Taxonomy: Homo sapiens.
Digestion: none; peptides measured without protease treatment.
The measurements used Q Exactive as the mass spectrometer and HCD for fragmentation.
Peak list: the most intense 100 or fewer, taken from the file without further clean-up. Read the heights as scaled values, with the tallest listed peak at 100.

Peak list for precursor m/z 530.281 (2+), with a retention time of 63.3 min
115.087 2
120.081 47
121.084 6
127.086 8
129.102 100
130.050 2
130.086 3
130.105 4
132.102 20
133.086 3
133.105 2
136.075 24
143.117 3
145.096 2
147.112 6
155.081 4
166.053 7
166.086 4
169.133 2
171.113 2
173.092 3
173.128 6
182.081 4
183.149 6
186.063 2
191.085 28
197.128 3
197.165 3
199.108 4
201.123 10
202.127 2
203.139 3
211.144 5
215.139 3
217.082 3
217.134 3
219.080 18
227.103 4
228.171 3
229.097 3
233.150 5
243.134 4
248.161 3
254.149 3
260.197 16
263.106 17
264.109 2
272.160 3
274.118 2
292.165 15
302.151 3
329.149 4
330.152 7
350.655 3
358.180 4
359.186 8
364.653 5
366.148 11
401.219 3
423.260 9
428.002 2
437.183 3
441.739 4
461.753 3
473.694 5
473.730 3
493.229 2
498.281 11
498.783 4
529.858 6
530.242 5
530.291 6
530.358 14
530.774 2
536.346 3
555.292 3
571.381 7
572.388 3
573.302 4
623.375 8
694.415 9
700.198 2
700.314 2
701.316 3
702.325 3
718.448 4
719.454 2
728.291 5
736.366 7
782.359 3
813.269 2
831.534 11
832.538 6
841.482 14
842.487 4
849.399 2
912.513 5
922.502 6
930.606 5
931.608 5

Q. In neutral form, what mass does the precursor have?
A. 1058.547 Da, i.e. (m/z − 1.00728) × 2.

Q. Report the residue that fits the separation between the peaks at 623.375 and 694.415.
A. The gap is 71.040, which matches alanine (A), residue mass 71.037.

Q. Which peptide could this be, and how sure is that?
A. M[+15.9949]AFASIYKL (near certain)

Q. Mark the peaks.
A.
m/z 120.08: imm. F
m/z 121.08: imm. F isotope
m/z 132.10: y1
m/z 133.11: y1 isotope
m/z 136.08: imm. Y
m/z 155.08: b2-CH4SO
m/z 191.09: a2
m/z 219.08: b2
m/z 254.15: internal-ASI-H2O
m/z 260.20: y2
m/z 272.16: internal-ASI
m/z 302.15: b3-CH4SO
m/z 366.15: b3
m/z 423.26: y3
m/z 437.18: b4
m/z 498.28: parent-CH4SO^2
m/z 498.78: parent-CH4SO^2 isotope
m/z 536.35: y4
m/z 573.30: b6-CH4SO
m/z 623.38: y5
m/z 694.42: y6
m/z 736.37: b7-CH4SO
m/z 782.36: b7-H2O
m/z 841.48: y7
m/z 842.49: y7 isotope
m/z 912.51: y8
Apparently also in the isolation window: KVLFPLLTK, 2+, precursor 529.85. Ions: y1 147.11, b2 228.17, y2 248.16, y5 571.38, y6 718.45, y7 831.53, y8 930.61